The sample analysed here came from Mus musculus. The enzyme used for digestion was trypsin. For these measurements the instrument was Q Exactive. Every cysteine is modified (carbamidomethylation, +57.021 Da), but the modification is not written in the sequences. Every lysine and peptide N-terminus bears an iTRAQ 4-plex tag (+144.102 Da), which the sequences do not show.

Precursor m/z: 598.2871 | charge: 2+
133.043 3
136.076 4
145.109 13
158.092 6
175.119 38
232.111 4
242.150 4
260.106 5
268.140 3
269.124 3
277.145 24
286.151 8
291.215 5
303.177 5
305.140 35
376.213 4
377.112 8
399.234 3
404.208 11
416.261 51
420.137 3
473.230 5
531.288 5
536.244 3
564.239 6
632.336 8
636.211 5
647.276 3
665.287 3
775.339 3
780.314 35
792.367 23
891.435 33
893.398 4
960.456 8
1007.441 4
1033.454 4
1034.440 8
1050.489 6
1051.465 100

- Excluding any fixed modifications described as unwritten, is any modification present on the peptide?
  The answer is no.

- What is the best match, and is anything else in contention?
  1) CVCTDLQR, probability 99%

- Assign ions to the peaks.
  * 175.119 = y1
* 303.177 = y2
* 416.261 = y3
* 531.288 = y4
* 632.336 = y5
* 792.367 = y6
* 891.435 = y7
* 305.140 = b1
* 404.208 = b2
* 564.239 = b3
* 665.287 = b4
* 780.314 = b5
* 893.398 = b6
* 158.092 = y1-NH3
* 286.151 = y2-NH3
* 399.234 = y3-NH3
* 775.339 = y6-NH3
* 647.276 = b4-H2O
* 277.145 = a1
* 376.213 = a2
* 536.244 = a3
* 232.111 = internal VC-CO
* 242.150 = internal LQ
* 260.106 = internal VC
* 377.112 = internal CTD
* 133.043 = C(cam) immonium
* 145.109 = whole tag

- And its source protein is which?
  Isoform 2 of Triosephosphate isomerase (Tpi1, P17751-2), residues 38 to 45.

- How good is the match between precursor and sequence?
  theoretical_mz=598.2876; error=-0.9 ppm.

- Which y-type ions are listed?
  y1, y2, y3, y4, y5, y6 and y7.

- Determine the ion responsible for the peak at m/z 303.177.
  That peak, m/z 303.177, is y2: the last 2 residues (QR), charge 1+.